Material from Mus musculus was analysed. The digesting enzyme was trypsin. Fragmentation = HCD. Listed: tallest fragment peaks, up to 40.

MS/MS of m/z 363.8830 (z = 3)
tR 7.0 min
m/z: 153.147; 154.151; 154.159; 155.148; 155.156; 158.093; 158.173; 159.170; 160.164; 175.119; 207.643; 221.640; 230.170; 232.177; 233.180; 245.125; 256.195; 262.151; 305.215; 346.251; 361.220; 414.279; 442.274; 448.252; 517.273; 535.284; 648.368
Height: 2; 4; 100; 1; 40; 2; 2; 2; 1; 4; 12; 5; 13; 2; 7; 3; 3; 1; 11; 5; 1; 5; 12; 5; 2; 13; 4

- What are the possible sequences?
  1. (+304.21)-HLSSVSR 99%

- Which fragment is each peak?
  158.093 [y1-NH3] | 175.119 [y1] | 221.640 [b1^2] | 245.125 [y2-NH3] | 262.151 [y2] | 305.215 [cleaved tag] | 361.220 [y3] | 414.279 [a1] | 442.274 [b1] | 448.252 [y4] | 517.273 [y5-H2O] | 535.284 [y5] | 648.368 [y6]